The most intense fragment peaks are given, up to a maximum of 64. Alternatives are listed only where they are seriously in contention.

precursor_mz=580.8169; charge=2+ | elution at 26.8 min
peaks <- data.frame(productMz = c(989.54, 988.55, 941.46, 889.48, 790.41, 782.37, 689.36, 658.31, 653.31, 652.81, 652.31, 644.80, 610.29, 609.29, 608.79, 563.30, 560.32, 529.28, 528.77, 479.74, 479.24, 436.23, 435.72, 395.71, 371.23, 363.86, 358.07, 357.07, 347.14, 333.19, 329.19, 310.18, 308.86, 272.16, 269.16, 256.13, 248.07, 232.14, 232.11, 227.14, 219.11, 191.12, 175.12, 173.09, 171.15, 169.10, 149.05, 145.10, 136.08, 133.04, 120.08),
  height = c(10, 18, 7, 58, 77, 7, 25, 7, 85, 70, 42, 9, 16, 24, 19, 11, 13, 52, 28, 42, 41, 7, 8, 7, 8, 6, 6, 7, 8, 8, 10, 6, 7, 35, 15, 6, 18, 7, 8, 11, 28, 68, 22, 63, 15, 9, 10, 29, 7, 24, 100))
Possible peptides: {"TAVVTEQVTGR": 0.99}
Modifications: none
Molecular formula: C48H85N15O18
Bonds covered: 8 of 10
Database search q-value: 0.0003
Taxon: Arabidopsis thaliana
Observed mass: 1159.619 Da
Stretches of unproven order: T1-A2, Q7-V8
Labelled peaks:
175.12 → y1
232.14 → y2
333.19 → y3
560.32 → y5
689.36 → y6
790.41 → y7
395.71 → y7(2+)
889.48 → y8
988.55 → y9
173.09 → b2
272.16 → b3
371.23 → b4
436.23 → y8-H2O(2+)
145.10 → a2

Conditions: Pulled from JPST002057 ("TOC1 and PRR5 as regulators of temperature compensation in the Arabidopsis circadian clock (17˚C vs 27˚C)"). The biological material was derived from Arabidopsis thaliana. The peptides come from proteins digested with trypsin. Acquisition: HCD on Orbitrap Exploris 480.